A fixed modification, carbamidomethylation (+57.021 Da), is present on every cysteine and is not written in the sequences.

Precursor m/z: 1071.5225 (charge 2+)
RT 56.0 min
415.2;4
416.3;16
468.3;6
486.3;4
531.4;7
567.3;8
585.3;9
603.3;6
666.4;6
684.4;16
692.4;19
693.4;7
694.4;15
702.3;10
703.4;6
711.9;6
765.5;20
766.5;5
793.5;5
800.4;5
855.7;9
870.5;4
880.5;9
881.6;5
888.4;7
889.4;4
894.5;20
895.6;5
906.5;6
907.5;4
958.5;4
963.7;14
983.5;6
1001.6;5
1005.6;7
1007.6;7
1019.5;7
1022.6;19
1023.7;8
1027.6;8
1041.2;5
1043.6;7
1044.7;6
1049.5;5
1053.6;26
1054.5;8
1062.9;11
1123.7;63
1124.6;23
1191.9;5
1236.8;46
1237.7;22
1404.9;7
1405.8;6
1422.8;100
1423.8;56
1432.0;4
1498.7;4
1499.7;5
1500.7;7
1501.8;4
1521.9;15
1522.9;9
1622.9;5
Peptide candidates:
1. SESESTVWLTQEAYDKLR [99%]
Chemical formula: C93H144N24O34; Calculated monoisotopic mass: 2141.0277 Da; Bonds covered: 13 of 17; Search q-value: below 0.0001; Precursor neutral mass: 2141.030 Da
Identified fragments:
415.2;4 b4-H2O
416.3;16 y3
468.3;6 unassigned
486.3;4 unassigned
531.4;7 y4
567.3;8 unassigned
585.3;9 unassigned
603.3;6 b6-H2O
666.4;6 unassigned
684.4;16 unassigned
692.4;19 a7
693.4;7 unassigned
694.4;15 y5
702.3;10 b7-H2O
703.4;6 unassigned
711.9;6 y11++
765.5;20 y6
766.5;5 y6 13C
793.5;5 unassigned
800.4;5 unassigned
855.7;9 y14++
870.5;4 unassigned
880.5;9 unassigned
881.6;5 unassigned
888.4;7 b8-H2O
889.4;4 unassigned
894.5;20 y7
895.6;5 y7 13C
906.5;6 b8
907.5;4 b8 13C
958.5;4 unassigned
963.7;14 y16++
983.5;6 unassigned
1001.6;5 b9-H2O
1005.6;7 y8-NH3
1007.6;7 unassigned
1019.5;7 b9
1022.6;19 y8
1023.7;8 y8 13C
1027.6;8 unassigned
1041.2;5 unassigned
1043.6;7 unassigned
1044.7;6 unassigned
1049.5;5 unassigned
1053.6;26 unassigned
1054.5;8 unassigned
1062.9;11 prec-H2O++
1123.7;63 y9
1124.6;23 y9 13C
1191.9;5 unassigned
1236.8;46 y10
1237.7;22 y10 13C
1404.9;7 y11-H2O
1405.8;6 unassigned
1422.8;100 y11
1423.8;56 y11 13C
1432.0;4 unassigned
1498.7;4 unassigned
1499.7;5 unassigned
1500.7;7 unassigned
1501.8;4 unassigned
1521.9;15 y12
1522.9;9 y12 13C
1622.9;5 y13

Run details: Material from Cutibacterium granulosum DSM 20700 was analysed. The protease here was trypsin. Fragment spectra were generated by CID and measured on Orbitrap Fusion Lumos. Fragments were measured at unit resolution, so match them within 0.5 m/z.